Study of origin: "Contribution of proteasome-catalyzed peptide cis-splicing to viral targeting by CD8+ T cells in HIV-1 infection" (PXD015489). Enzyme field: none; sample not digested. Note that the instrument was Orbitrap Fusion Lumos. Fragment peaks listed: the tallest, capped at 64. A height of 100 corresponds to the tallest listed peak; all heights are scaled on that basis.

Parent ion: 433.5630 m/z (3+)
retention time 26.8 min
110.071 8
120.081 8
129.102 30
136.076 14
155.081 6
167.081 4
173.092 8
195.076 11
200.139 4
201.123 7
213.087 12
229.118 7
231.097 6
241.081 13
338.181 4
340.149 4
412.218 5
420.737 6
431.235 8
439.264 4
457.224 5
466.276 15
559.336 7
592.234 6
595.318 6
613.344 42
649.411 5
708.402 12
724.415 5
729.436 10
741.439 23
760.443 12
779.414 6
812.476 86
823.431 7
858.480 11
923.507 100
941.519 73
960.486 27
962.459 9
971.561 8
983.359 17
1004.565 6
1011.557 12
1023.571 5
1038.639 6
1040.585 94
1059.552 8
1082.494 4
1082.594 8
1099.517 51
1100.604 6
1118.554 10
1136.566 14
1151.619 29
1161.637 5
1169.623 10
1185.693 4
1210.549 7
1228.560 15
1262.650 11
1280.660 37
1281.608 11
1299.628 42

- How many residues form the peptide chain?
  10 residues.

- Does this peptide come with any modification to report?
  Nope.

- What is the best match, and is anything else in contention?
  EEVEAKFKRY [almost certain]

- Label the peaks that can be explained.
  imm. F = 120.081; imm. Y = 136.076; internal AK = 200.139; internal EV-28 = 201.123; internal EV = 229.118; a2 = 231.097; b2-18 = 241.081; y2 = 338.181; b3-18 = 340.149; y3 = 466.276; y4 = 613.344; y5-17 = 724.415; y5 = 741.439; y6 = 812.476; y7-18 = 923.507; y7 = 941.519; y8 = 1040.585; y9-18 = 1151.619; y9 = 1169.623

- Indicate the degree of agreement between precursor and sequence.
  The m/z calculates to 433.5628, so the error is +0.4 ppm.

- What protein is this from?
  MICOS complex subunit MIC19 (CHCHD3, Q9NX63), residues 168 to 177.

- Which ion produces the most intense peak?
  The ion y7-18 gives the peak at m/z 923.507; it corresponds to the last 7 residues (EAKFKRY), charge 1+ after loss of water.